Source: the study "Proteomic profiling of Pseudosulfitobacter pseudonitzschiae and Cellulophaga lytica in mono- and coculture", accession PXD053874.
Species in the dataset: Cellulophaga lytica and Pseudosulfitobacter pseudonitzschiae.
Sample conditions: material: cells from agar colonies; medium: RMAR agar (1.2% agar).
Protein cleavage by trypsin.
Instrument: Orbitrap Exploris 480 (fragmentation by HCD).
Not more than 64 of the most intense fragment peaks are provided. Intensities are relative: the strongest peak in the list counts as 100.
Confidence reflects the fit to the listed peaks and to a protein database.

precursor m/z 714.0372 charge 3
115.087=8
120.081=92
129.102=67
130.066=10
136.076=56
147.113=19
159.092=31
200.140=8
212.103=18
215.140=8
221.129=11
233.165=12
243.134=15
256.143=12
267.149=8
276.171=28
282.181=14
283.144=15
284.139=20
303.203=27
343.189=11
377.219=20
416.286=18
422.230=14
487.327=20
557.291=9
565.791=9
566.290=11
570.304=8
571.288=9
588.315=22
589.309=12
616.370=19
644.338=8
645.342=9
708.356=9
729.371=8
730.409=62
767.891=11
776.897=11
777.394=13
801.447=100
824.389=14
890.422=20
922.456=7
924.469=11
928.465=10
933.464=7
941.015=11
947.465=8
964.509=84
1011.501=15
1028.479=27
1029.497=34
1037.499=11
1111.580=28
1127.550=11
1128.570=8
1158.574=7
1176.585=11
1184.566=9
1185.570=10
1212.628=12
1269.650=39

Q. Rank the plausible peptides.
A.
#1 FKTPNPWGTFYANEALGVK	99%

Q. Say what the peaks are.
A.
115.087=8 [unassigned]
120.081=92 [immonium F]
129.102=67 [y1-H2O]
130.066=10 [unassigned]
136.076=56 [immonium Y]
147.113=19 [y1]
159.092=31 [immonium W]
200.140=8 [unassigned]
212.103=18 [internal PN]
215.140=8 [unassigned]
221.129=11 [unassigned]
233.165=12 [unassigned]
243.134=15 [unassigned]
256.143=12 [internal PW-CO]
267.149=8 [unassigned]
276.171=28 [b2]
282.181=14 [unassigned]
283.144=15 [unassigned]
284.139=20 [internal PW]
303.203=27 [y3]
343.189=11 [b6++]
377.219=20 [b3]
416.286=18 [y4]
422.230=14 [unassigned]
487.327=20 [y5]
557.291=9 [unassigned]
565.791=9 [unassigned]
566.290=11 [unassigned]
570.304=8 [b5-H2O]
571.288=9 [b5-NH3]
588.315=22 [b5]
589.309=12 [unassigned]
616.370=19 [y6]
644.338=8 [unassigned]
645.342=9 [unassigned]
708.356=9 [precursor-NH3+++]
729.371=8 [unassigned]
730.409=62 [y7]
767.891=11 [y14-H2O++]
776.897=11 [y14++]
777.394=13 [y14++ isotope]
801.447=100 [y8]
824.389=14 [unassigned]
890.422=20 [unassigned]
922.456=7 [unassigned]
924.469=11 [unassigned]
928.465=10 [b8]
933.464=7 [unassigned]
941.015=11 [unassigned]
947.465=8 [unassigned]
964.509=84 [y9]
1011.501=15 [b9-H2O]
1028.479=27 [unassigned]
1029.497=34 [unassigned]
1037.499=11 [unassigned]
1111.580=28 [y10]
1127.550=11 [unassigned]
1128.570=8 [unassigned]
1158.574=7 [b10-H2O]
1176.585=11 [b10]
1184.566=9 [unassigned]
1185.570=10 [unassigned]
1212.628=12 [y11]
1269.650=39 [y12]

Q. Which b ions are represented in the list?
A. b2, b3, b5, b6, b8 and b10.

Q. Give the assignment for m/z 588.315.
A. m/z: 588.315 | Ion: b5 | Description: the first 5 residues (FKTPN), charge 1+

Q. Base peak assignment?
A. Assignment for m/z 801.447: y8, i.e. the last 8 residues (ANEALGVK), charge 1+.

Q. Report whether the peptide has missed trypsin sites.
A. 1 skipped, after K2.